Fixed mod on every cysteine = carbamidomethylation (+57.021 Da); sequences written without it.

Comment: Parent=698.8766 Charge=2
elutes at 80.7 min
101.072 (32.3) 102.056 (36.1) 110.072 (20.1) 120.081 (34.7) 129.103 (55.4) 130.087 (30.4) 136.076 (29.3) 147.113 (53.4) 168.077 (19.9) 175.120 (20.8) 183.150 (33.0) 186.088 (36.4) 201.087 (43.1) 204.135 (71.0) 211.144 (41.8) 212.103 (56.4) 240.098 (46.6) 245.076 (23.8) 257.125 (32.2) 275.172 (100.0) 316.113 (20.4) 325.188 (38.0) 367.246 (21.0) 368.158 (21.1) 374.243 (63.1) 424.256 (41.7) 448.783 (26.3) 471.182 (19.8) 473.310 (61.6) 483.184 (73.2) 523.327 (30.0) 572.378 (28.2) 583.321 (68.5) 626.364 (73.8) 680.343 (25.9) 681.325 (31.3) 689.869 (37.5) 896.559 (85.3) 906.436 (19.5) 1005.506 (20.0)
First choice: QGAEDPNLVVVAGK
Conf.: secure, 99%
Modified residues: none | Theoretical neutral mass: 1395.7358 Da | Explained intensity: 74% | Bond coverage: 9 of 13 | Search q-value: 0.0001 | Source protein: K Homology domain-containing protein (vgln-1, Q17832) | Stretches of unproven order: Q1-G2, E4-D5, P6-L8
Explained peaks:
- a1, 101.072
- imm(E), 102.056
- y1-H2O, 129.103
- y1-NH3, 130.087
- y1, 147.113
- b2-H2O, 168.077
- b2, 186.088
- AE internal, 201.087
- y2, 204.135
- PN internal, 212.103
- b3-NH3, 240.098
- ED internal, 245.076
- b3, 257.125
- y3, 275.172
- AED internal, 316.113
- PNL internal, 325.188
- b4-H2O, 368.158
- y4, 374.243
- PNLV internal, 424.256
- y9²⁺, 448.783
- y5, 473.310
- b5-H2O, 483.184
- PNLVV internal, 523.327
- y6, 572.378
- precursor-H2O²⁺, 689.869
- y9, 896.559
- b9-H2O, 906.436
- b10-H2O, 1005.506

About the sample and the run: The study covers Caenorhabditis elegans and Homo sapiens. Enzymatic digestion was performed using trypsin. MS instrument: Q Exactive HF | fragmentation: HCD.